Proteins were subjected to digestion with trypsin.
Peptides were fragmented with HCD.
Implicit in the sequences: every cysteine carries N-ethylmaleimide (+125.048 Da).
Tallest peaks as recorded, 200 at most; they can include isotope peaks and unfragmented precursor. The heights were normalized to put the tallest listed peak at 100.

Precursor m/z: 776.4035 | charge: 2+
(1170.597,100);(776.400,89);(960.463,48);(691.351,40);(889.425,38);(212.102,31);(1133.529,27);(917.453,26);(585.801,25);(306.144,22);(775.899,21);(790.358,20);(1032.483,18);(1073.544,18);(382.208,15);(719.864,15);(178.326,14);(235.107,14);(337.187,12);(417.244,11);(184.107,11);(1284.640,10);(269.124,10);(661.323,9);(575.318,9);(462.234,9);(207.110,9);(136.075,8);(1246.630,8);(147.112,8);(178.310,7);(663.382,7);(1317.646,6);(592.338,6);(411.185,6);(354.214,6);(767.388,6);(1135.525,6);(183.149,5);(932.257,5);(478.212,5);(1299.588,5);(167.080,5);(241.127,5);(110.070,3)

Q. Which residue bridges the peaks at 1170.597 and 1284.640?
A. The observed gap, 114.043, agrees with the residue mass of asparagine (N), 114.043.

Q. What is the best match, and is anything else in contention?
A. LGPNPLAVEEDAAQK 99%

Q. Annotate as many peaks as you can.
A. 147.112: y_1, 184.107: int PN-CO, 212.102: int PN, 269.124: int GPN, 354.214: a_4, 382.208: b_4, 417.244: y_4, 462.234: b_5-NH3, 575.318: b_6-NH3, 585.801: y_11²⁺, 592.338: b_6, 661.323: y_6, 663.382: b_7, 691.351: y_13²⁺, 719.864: y_14²⁺, 767.388: prec-H2O²⁺, 776.400: prec²⁺, 790.358: y_7, 889.425: y_8, 960.463: y_9, 1073.544: y_10, 1170.597: y_11, 1284.640: y_12

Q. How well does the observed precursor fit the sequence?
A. -1.0 ppm, based on a calculated m/z of 776.4043.

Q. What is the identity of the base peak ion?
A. m/z 1170.597 is due to y_11, that is, the last 11 residues (PLAVEEDAAQK), charge 1+.

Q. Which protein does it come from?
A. Ubiquinol-cytochrome c chaperone domain-containing protein (AAT19DRAFT_12140, A0A2T0AFE4, Rhodotorula toruloides), residues 257 to 271 (other genes whose proteins hold it: 1).